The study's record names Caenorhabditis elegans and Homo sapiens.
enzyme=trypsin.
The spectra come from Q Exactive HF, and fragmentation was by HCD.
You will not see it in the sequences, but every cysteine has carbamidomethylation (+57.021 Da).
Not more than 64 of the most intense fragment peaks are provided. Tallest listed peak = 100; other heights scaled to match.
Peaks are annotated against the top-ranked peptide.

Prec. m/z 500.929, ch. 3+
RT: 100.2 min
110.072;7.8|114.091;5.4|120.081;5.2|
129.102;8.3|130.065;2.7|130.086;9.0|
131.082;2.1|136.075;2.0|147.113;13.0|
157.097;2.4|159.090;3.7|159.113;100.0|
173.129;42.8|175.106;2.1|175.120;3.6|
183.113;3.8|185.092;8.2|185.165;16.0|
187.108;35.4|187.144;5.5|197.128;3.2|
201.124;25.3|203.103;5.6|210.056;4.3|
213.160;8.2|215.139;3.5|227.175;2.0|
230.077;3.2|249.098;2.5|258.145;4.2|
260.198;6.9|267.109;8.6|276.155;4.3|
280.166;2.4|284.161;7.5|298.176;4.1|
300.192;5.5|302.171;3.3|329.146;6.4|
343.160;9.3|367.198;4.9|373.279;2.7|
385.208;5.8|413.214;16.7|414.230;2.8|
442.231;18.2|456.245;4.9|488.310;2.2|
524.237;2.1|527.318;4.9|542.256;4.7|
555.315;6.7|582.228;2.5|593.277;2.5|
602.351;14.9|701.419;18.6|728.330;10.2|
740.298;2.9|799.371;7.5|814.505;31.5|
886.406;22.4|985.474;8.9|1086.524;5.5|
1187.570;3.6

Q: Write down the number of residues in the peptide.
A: 13 residues.

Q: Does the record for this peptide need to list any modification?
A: No modification to report.

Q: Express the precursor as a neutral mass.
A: From (m/z − 1.00728) × 3 we get 1499.765 Da.

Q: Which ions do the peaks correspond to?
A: 147.113 [y1+], 276.155 [y2+], 413.214 [y3+], 542.256 [y4+], 728.330 [y5+], 799.371 [y6+], 886.406 [y7+], 985.474 [y8+], 1086.524 [y9+], 1187.570 [y10+], 201.124 [b2+], 129.102 [y1-H2O+], 130.086 [y1-NH3+], 258.145 [y2-H2O+], 183.113 [b2-H2O+], 173.129 [a2+], 284.161 [internal SLT-H2O], 302.171 [internal SLT], 582.228 [internal WEHE], 110.072 [imm. H], 159.090 [imm. W]

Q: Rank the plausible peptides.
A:
  ISLTTVSAWEHEK, probability 0.99
Another precursor seems to contribute: SVLVNDIIK/2 at m/z 500.81, with 187.108 [b2+], 260.198 [y2+], 300.192 [b3+], 373.279 [y3+], 488.310 [y4+], 602.351 [y5+], 701.419 [y6+], 814.505 [y7+]